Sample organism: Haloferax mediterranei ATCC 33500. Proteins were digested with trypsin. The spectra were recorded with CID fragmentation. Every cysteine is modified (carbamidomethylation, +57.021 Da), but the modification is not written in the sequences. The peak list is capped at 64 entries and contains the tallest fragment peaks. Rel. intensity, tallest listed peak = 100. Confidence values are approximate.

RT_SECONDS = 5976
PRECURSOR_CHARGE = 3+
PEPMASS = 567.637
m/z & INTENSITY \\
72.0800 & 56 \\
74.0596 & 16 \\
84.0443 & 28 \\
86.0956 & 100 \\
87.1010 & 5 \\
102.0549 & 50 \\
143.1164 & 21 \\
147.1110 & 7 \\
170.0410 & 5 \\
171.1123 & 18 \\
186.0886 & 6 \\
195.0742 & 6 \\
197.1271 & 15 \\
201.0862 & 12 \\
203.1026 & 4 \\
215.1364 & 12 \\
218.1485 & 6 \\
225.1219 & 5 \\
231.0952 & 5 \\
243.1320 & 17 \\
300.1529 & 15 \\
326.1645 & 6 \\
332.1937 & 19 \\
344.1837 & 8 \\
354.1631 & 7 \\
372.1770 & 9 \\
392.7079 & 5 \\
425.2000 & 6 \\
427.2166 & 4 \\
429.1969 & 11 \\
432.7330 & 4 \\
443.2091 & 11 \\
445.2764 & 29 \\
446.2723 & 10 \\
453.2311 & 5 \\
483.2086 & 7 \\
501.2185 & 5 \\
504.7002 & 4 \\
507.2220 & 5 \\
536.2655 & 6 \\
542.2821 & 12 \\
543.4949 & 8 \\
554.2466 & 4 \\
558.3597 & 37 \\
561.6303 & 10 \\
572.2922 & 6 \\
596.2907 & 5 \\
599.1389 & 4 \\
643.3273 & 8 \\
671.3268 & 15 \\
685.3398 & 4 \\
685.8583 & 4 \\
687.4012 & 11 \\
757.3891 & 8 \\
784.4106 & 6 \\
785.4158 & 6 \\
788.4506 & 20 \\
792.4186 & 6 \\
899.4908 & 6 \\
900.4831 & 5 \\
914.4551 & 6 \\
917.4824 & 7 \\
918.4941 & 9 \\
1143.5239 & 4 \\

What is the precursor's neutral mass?
Mass (neutral) 1699.889 Da, computed as (m/z − 1.00728) × 3.

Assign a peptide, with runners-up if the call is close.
{"VAELEELETELLNAK": "secure"}

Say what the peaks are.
{"147.11": "y1", "74.06": "y1^2", "218.15": "y2", "332.19": "y3", "445.28": "y4", "558.36": "y5", "687.40": "y6", "788.45": "y7", "917.48": "y8", "171.11": "b2", "300.15": "b3", "542.28": "b5", "671.33": "b6", "784.41": "b7", "1143.52": "b10", "899.49": "y8-H2O", "900.48": "y8-NH3", "757.39": "y13-NH3^2", "792.42": "y14-H2O^2", "143.12": "a2", "643.33": "a6", "561.63": "parent-H2O^3", "186.09": "internal-NA", "201.09": "internal-AE", "203.10": "internal-ET-CO", "215.14": "internal-EL-CO", "225.12": "internal-EL-H2O", "231.10": "internal-ET", "243.13": "internal-EL", "344.18": "internal-LET", "354.16": "internal-ELE-H2O", "372.18": "internal-ELE", "443.21": "internal-AELE", "501.22": "internal-ELEE", "72.08": "Imm-V", "84.04": "Imm-E-H2O", "86.10": "Imm-L/I", "102.05": "Imm-E"}

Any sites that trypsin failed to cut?
Zero.

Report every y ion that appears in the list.
y1, y2, y3, y4, y5, y6, y7 and y8.

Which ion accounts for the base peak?
Peak m/z 86.0956 -> Imm-L/I: the immonium ion of leucine or isoleucine.